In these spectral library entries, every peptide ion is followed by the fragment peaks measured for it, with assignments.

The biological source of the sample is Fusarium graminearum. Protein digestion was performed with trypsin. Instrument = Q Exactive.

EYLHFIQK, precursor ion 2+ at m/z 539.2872
84.045 (I=444)(immonium E-18)  84.082 (I=688)(immonium K-17)  86.092 (I=61)  86.097 (I=999)(immonium L/I)  101.072 (I=300)(immonium Q)  102.056 (I=162)(a1)  110.072 (I=801)(immonium H)  120.081 (I=232)(immonium F)  129.093 (I=55)  129.103 (I=927)(y1-18)
130.087 (I=516)(y1-17)  136.076 (I=497)(immonium Y)  143.118 (I=86)  147.113 (I=657)(y1)  155.082 (I=76)  159.093 (I=64)  171.113 (I=152)  210.026 (I=79)  233.165 (I=82)(int(FI-28))  239.151 (I=95)
240.135 (I=208)  242.150 (I=58)(int(IQ))  247.108 (I=314)  249.160 (I=73)  251.151 (I=213)(int(LH))  257.139 (I=79)(int(HF-28))  257.162 (I=157)(y2-18)  258.145 (I=430)(y2-17)  260.197 (I=63)  261.161 (I=55)(int(FI))
265.119 (I=977)(a2)  275.104 (I=71)(b2-18)  275.173 (I=205)(y2)  285.136 (I=246)(int(HF))  293.114 (I=236)(b2)  336.695 (I=220)(y5^2+)  379.207 (I=58)  380.209 (I=188)  388.255 (I=175)(y3)  393.238 (I=72)(y6^2+)
398.219 (I=377)(int(LHF))  414.214 (I=60)(int(YLH))  483.310 (I=62)  488.777 (I=228)  497.254 (I=217)  511.306 (I=70)(int(LHFI))  518.296 (I=63)(y4-17)  525.248 (I=484)(b4-18)  526.269 (I=97)  530.287 (I=166)(prec-18^2+)
535.326 (I=325)(y4)  543.258 (I=178)(b4)  639.360 (I=56)  644.325 (I=129)  655.363 (I=54)(y5-17)  662.330 (I=88)(a5)  672.307 (I=204)  672.389 (I=242)(y5)  690.327 (I=210)(b5)  709.390 (I=87)
785.400 (I=125)(b6-18)  785.463 (I=107)(y6)  803.410 (I=81)(b6)  879.499 (I=146)
Chance of being right: 90%

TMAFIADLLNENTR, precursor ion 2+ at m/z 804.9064
120.081 (I=78)(immonium F)  136.076 (I=82)  157.098 (I=172)  175.120 (I=48)(y1)  191.118 (I=57)(int(AF-28))  201.088 (I=15)  201.124 (I=17)  203.085 (I=25)(int(MA))  205.101 (I=323)(a2)  219.114 (I=87)(int(AF))
233.096 (I=431)(b2)  233.165 (I=66)(int(FI-28))  235.145 (I=50)  261.160 (I=31)(int(FI))  276.168 (I=30)(y2)  286.122 (I=42)(b3-18)  287.175 (I=15)  300.156 (I=35)(int(IAD))  304.133 (I=570)(b3)  332.198 (I=49)(int(AFI))
344.199 (I=14)  346.089 (I=35)  350.154 (I=44)(int(MAF))  372.196 (I=28)  390.211 (I=82)(y3)  391.239 (I=46)  403.236 (I=14)(int(AFIA))  406.180 (I=17)  415.236 (I=26)  417.216 (I=16)
423.208 (I=112)(a4)  433.190 (I=40)(b4-18)  433.244 (I=27)  451.203 (I=144)(b4)  501.245 (I=14)(y4-18)  518.268 (I=27)  519.255 (I=73)(y4)  522.239 (I=16)  536.289 (I=20)(a5)  546.276 (I=30)(b5-18)
564.286 (I=37)(b5)  585.292 (I=19)  616.272 (I=46)(y5-17)  633.297 (I=255)(y5)  729.357 (I=21)(y6-17)  732.343 (I=24)(b7-18)  746.381 (I=287)(y6)  750.354 (I=20)(b7)  824.910 (I=15)  825.414 (I=17)
842.443 (I=20)(y7-17)  845.424 (I=14)(b8-18)  859.465 (I=390)(y7)  956.484 (I=14)(y8-18)  957.474 (I=31)(y8-17)  974.493 (I=426)(y8)  994.490 (I=16)  1027.517 (I=25)(y9-18)  1028.507 (I=37)(y9-17)  1045.530 (I=999)(y9)
1141.599 (I=20)(y10-17)  1158.615 (I=503)(y10)  1305.685 (I=246)(y11)  1376.723 (I=220)(y12)
Chance of being right: 99%

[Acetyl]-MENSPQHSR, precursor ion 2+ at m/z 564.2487
84.045 (I=160)(immonium E-18)  84.082 (I=55)  86.097 (I=38)  87.056 (I=37)(immonium N)  98.061 (I=180)  102.056 (I=450)(immonium E)  104.054 (I=344)(immonium M)  110.072 (I=93)(immonium H)  119.082 (I=95)  129.066 (I=59)
129.103 (I=82)  146.064 (I=518)(a1)  147.113 (I=46)  174.059 (I=453)(b1)  175.120 (I=195)(y1)  199.072 (I=39)  202.083 (I=66)(int(NS))  210.026 (I=50)  216.098 (I=43)(int(EN-28))  226.083 (I=198)(int(EN-18))
226.119 (I=64)(int(PQ))  230.114 (I=50)  244.093 (I=217)(int(EN))  262.152 (I=305)(y2)  285.121 (I=55)  295.143 (I=52)  296.089 (I=50)  303.102 (I=148)(b2)  303.660 (I=39)(y5-18^2+)  312.664 (I=294)(y5^2+)
313.115 (I=99)(int(ENS-18))  331.126 (I=51)(int(ENS))  347.176 (I=90)(y6-18^2+)  356.182 (I=174)(y6^2+)  382.184 (I=44)(y3-17)  396.176 (I=57)  399.211 (I=296)(y3)  404.197 (I=73)(y7-18^2+)  404.690 (I=92)(y7-17^2+)  413.205 (I=62)(y7^2+)
417.145 (I=47)(b3)  460.207 (I=74)  468.720 (I=147)(y8-18^2+)  477.724 (I=100)(y8^2+)  504.177 (I=74)(b4)  510.245 (I=42)(y4-17)  527.271 (I=135)(y4)  537.251 (I=39)  546.731 (I=39)  555.245 (I=41)(prec-18^2+)
555.741 (I=120)(prec-17^2+)  607.302 (I=101)(y5-17)  624.323 (I=999)(y5)  669.350 (I=53)  694.327 (I=49)(y6-17)  711.355 (I=371)(y6)  808.369 (I=122)(y7-17)  825.399 (I=386)(y7)  836.371 (I=41)  896.473 (I=90)
919.402 (I=41)  936.427 (I=61)(y8-18)  937.423 (I=130)(y8-17)  954.443 (I=243)(y8)
Chance of being right: 99%